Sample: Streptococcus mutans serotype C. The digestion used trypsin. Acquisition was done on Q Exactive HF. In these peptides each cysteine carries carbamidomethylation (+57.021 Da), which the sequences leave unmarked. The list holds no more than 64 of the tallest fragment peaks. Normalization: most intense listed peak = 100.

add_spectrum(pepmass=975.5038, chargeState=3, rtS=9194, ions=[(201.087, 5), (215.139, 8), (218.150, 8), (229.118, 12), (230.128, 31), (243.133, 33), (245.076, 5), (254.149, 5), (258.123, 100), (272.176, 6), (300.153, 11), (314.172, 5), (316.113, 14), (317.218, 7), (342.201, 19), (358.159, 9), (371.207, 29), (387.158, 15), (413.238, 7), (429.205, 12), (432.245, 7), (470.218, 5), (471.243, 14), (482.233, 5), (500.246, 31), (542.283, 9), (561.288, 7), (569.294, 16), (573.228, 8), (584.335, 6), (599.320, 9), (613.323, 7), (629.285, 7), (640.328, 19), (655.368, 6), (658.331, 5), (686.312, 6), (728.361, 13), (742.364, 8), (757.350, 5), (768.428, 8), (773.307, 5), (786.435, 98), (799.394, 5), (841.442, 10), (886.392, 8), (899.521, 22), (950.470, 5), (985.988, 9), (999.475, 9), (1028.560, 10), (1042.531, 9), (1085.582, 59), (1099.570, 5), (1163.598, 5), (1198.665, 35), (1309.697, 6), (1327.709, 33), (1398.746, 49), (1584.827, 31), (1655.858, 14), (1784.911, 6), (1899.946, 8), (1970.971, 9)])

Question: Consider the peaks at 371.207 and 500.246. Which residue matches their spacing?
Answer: A difference of 129.039 is observed; it matches glutamate (E), residue mass 129.043.

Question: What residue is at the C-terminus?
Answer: Lysine (K)

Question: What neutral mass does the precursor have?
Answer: Result 2923.490 Da; calc: (m/z − 1.00728) × 3.

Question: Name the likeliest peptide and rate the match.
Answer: AWLEVEILADEAWAELGEIPKEDVAK
Match confidence: confident

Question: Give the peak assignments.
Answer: 201.087: internal EA; 215.139: internal LE-CO; 218.150: y2; 229.118: internal EV; 230.128: a2; 243.133: internal LE; 245.076: internal DE; 258.123: b2; 300.153: internal LAD; 314.172: internal AEL; 316.113: internal ADE; 317.218: y3; 342.201: internal LEV; 358.159: internal EVE; 371.207: b3; 413.238: internal ILAD; 432.245: y4; 471.243: internal LEVE; 500.246: b4; 561.288: y5; 569.294: internal PKEDV; 599.320: b5; 640.328: internal PKEDVA; 728.361: b6; 768.428: y7-H2O; 786.435: y7; 841.442: b7; 899.521: y8; 950.470: y17(2+); 985.988: y18(2+); 1028.560: y9; 1042.531: y19(2+); 1085.582: y10; 1163.598: y21(2+); 1198.665: y11; 1309.697: y12-H2O; 1327.709: y12; 1398.746: y13; 1584.827: y14; 1655.858: y15; 1784.911: y16; 1899.946: y17; 1970.971: y18

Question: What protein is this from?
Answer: Adenylosuccinate lyase (purB, P72478), residues 22 to 47.

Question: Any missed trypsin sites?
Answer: The sequence shows 1: after K21.

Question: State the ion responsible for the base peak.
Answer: m/z 258.123 corresponds to b2, i.e. the first 2 residues (AW), charge 1+.

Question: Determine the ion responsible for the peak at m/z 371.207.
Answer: The signal at m/z 371.207 is annotated b3: the first 3 residues (AWL), charge 1+.